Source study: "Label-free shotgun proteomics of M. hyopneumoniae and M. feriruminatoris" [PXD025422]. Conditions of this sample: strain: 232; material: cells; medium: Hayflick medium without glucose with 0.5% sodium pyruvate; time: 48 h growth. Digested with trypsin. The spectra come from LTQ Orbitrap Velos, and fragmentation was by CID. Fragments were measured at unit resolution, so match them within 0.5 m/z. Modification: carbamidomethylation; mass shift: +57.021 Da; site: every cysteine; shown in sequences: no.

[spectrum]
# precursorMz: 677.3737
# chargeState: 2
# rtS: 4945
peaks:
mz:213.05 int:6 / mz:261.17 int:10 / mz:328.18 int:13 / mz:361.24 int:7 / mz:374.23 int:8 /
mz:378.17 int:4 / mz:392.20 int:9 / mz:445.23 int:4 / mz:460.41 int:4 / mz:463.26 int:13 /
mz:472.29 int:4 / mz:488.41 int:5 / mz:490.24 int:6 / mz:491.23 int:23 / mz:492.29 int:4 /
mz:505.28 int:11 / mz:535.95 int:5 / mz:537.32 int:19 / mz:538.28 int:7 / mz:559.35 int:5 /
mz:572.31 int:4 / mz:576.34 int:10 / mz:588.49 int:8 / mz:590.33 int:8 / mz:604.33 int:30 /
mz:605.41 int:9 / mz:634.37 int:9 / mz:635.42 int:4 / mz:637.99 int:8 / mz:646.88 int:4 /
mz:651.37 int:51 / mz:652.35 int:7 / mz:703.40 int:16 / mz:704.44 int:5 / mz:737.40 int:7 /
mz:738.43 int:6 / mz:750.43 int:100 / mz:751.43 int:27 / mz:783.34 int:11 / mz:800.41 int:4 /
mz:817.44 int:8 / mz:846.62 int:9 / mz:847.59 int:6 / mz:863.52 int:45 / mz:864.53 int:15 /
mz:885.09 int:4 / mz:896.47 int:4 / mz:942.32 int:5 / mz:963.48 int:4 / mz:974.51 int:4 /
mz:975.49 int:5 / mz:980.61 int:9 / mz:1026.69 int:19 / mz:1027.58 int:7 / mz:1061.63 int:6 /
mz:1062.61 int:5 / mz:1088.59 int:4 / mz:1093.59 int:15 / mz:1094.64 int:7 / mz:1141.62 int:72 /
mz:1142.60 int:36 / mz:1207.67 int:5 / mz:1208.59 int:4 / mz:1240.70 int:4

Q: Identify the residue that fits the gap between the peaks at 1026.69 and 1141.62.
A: The spacing of 114.93 matches aspartate (D), whose residue mass is 115.03.

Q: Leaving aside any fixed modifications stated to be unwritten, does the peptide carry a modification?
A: No, there is none to report.

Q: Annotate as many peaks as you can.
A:
213.05	b2
261.17	y2
328.18	b3
374.23	y3
463.26	a4
491.23	b4
492.29	b4 isotope
537.32	y4
538.28	y4 isotope
576.34	a5
604.33	b5
605.41	b5 isotope
634.37	y5-NH3
635.42	y5-NH3 isotope
651.37	y5
652.35	y5 isotope
703.40	b6
704.44	b6 isotope
750.43	y6
751.43	y6 isotope
800.41	b7-NH3
817.44	b7
863.52	y7
864.53	y7 isotope
963.48	b8-NH3
980.61	b8
1026.69	y8
1027.58	y8 isotope
1093.59	b9
1094.64	b9 isotope
1141.62	y9
1142.60	y9 isotope
1207.67	b10
1208.59	b10 isotope
1240.70	y10

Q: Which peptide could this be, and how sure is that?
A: IVDYLVNYINK, 0.99

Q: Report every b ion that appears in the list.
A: b2, b3, b4, b5, b6, b7, b8, b9 and b10.

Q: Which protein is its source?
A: Acetate kinase (ackA, Q600F0, Mesomycoplasma hyopneumoniae), residues 306 to 316.